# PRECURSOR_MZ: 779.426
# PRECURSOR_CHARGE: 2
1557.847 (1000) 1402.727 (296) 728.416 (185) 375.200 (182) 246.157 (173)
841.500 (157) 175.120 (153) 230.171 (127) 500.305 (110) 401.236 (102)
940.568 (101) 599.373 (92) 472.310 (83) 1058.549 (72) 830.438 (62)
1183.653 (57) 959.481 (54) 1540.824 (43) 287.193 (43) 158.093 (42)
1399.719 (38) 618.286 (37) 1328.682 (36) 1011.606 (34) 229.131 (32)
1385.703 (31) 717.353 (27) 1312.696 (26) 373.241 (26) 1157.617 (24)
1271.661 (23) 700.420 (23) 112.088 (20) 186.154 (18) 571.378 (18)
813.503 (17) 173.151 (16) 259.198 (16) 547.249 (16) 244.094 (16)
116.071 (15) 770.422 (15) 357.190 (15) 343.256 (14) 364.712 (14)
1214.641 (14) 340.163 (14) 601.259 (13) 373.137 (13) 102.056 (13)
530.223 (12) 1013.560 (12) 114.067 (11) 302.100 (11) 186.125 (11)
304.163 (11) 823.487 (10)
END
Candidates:
* (tmt)-GNVVELVAGDEAR | 99%
Modified residues: a TMT 6/10/11-plex tag on the N-terminus
Molecular formula: C63[13C]4H113N18[15N]O23
Monoisotopic mass: 1556.8361 Da
Explained intensity: 85%
Backbone bonds with an ion: 11 of 12
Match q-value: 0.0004
Protein match: DUF5666 domain-containing protein (H16_A0496, Q0KEC5)
Protein positions: 61-73
Protein's organism: Cupriavidus necator
Neutral mass: 1556.837 Da
Peak annotations:
mz,ion
175.120,y1 +R
246.157,y2 +A
375.200,y3 +E
547.249,y5 +GD
618.286,y6 +A
717.353,y7 +V
830.438,y8 +L
959.481,y9 +E
1058.549,y10 +V
1157.617,y11 +V
1271.661,y12 +N
287.193,b1 +(tmt)-G
401.236,b2 +N
500.305,b3 +V
599.373,b4 +V
728.416,b5 +E
841.500,b6 +L
940.568,b7 +V
1011.606,b8 +A
1183.653,b10 +GD
1312.696,b11 +E
158.093,y1-NH3
229.131,y2-NH3
357.190,y3-H2O
530.223,y5-NH3
601.259,y6-NH3
823.487,b6-H2O
259.198,a1
373.241,a2
472.310,a3
571.378,a4
700.420,a5
813.503,a6
770.422,p-H2O^2+
1557.847,p
244.094,int AGD
302.100,int GDE
373.137,int AGDE
102.056,E immonium
112.088,R-NH3 immonium
230.171,whole tag

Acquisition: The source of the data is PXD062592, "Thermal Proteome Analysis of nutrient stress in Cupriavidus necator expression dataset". Sample source (organism): Cupriavidus necator H16. Sample details: strain: H16; material: cells. Cleaved with trypsin. Instrument of acquisition: Q Exactive. Peaks come from MaxQuant's processed lists, in which most multiply charged fragments are given as 1+.